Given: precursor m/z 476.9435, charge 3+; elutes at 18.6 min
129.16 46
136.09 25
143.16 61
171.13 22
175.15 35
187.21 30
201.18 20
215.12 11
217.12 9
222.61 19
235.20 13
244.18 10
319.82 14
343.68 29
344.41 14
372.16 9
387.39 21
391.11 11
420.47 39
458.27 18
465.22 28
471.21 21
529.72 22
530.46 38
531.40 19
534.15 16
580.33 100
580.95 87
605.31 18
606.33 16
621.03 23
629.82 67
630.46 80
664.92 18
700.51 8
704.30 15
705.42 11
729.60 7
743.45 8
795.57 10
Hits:
- GLVTEKDLELRR, probability 99%
Chemical formula: C61H109N19O20
Intensity explained: 49%
From protein: HAUS augmin-like complex subunit 8 (Haus8, Q99L00)
Residues: 313-324
Neutral mass: 1427.809 Da
Order not shown by the fragments: K6-D7, L8-E9, L10-R11
Identified fragments: 580.33 y9²⁺, 629.82 y10²⁺, 143.16 a2, 420.47 y10³⁺, 175.15 y1, 343.68 y5²⁺, 465.22 y7²⁺, 621.03 y10-H2O²⁺, 529.72 y8²⁺, 171.13 b2, 471.21 precursor-H2O³⁺, 387.39 y9³⁺, 222.61 y3²⁺, 458.27 y11³⁺, 372.16 b7²⁺, 743.45 b7

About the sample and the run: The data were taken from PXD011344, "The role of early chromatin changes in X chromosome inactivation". This sample is of Mus musculus origin. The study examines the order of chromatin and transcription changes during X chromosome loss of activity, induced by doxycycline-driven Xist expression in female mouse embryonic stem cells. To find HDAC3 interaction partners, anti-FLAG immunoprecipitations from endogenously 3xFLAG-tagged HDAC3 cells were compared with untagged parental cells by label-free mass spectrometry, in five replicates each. The protease here was trypsin. Tandem mass spectra were obtained on Orbitrap Fusion by means of HCD fragmentation. Expect fragment mass errors of up to 0.5 m/z.